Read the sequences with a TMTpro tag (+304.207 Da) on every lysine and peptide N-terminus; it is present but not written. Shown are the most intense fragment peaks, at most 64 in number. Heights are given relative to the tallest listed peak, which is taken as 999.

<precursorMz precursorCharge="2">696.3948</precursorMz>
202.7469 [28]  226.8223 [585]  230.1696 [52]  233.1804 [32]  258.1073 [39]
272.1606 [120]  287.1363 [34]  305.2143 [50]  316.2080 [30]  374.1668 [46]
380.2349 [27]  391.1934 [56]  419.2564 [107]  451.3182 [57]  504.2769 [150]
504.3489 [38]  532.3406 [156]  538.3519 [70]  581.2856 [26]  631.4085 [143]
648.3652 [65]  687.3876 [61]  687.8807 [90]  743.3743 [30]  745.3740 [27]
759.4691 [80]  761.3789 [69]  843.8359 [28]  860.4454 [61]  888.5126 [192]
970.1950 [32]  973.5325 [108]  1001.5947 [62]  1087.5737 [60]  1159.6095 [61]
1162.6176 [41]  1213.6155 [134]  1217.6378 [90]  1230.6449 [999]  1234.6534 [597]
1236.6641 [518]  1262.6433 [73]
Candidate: NLVQEISER
Assignment confidence: high, 99%
Next best: none in contention
PTMs: only the fixed ones; Theoretical neutral mass: 1390.7741 Da; Matched intensity: 29%; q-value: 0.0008; Protein: Nitronate monooxygenase (Bd0573, Q6MQA5); Protein's organism: Bdellovibrio bacteriovorus; Order not shown by the fragments: S7-R9
Peak assignments:
888.5126  b5
532.3406  b2
504.2769  y4
631.4085  b3
973.5325  y8
419.2564  b1
687.8807  p-NH3^2+
759.4691  b4
761.3789  y6
1001.5947  b6
687.3876  p-H2O^2+
860.4454  y7
391.1934  y3
305.2143  intact tag
374.1668  y3-NH3
504.3489  a2
287.1363  y2-NH3
743.3743  y6-H2O

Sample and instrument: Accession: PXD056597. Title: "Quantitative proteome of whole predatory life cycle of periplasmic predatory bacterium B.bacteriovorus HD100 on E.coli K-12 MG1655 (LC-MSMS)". Species of origin: Bdellovibrio bacteriovorus HD100. Conditions of this sample: strain: HD100 and K-12 MG1655; material: cell pellet; genotype: wild type; medium: Ca/HEPES buffer. The enzyme used for digestion was trypsin. Mass spectrometer used: Orbitrap Fusion Lumos.